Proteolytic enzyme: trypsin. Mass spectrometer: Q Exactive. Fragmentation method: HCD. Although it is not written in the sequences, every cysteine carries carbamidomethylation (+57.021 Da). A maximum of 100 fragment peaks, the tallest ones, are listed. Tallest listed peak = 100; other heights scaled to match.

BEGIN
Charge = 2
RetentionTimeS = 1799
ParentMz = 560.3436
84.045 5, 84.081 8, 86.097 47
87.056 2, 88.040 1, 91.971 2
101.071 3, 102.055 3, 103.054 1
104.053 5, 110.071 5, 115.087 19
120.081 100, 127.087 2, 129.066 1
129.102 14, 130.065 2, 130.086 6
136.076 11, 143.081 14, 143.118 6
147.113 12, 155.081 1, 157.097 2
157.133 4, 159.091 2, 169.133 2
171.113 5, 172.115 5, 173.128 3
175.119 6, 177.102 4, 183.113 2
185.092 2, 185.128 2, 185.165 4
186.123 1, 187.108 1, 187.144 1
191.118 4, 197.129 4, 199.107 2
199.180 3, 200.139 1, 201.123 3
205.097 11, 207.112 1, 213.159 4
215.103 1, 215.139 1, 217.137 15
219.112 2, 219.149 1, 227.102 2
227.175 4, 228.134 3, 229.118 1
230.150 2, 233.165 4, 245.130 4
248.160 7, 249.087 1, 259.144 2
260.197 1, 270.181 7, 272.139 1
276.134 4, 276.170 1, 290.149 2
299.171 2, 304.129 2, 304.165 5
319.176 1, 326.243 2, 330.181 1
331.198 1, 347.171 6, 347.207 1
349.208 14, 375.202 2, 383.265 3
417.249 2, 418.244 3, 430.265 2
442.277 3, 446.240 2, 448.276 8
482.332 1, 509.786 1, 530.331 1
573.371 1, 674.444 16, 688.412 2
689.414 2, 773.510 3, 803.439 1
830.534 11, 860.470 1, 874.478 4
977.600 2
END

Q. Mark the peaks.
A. y1 (147.113), y2 (248.160), y3 (349.208), y4 (448.276), y6 (674.444), y7 (773.510), y8 (830.534), y9 (977.600), b2 (143.081), b3 (290.149), b4 (347.171), b5 (446.240), y1-18 (129.102), y1-17 (130.086), y2-18 (230.150), y3-18 (331.198), y4-18 (430.265), b3-18 (272.139), a2 (115.087), a4 (319.176), a5 (418.244), int. GV (157.097), int. VT-28 (173.128), int. FG-28 (177.102), int. VT-18 (183.113), int. VI-28 (185.165), int. AF-28 (191.118), int. IL-28 (199.180), int. VT (201.123), int. FG (205.097), int. VI (213.159), int. AF (219.112), int. IL (227.175), int. GVI (270.181), int. AFG (276.134), int. FGV (304.165), int. VIL (326.243), int. AFGV (375.202), int. GVIL (383.265), int. FGVI (417.249), imm K-17 (84.081), imm L/I (86.097), imm F (120.081)

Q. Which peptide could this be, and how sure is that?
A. AAFGVILVTTK
Confidence in the match: 99%
Lower-ranked matches: none

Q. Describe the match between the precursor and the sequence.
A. With a calculated m/z of 560.3422, the error comes to +2.4 ppm.

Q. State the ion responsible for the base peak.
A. The signal at m/z 120.081 corresponds to imm F, namely the immonium ion of phenylalanine.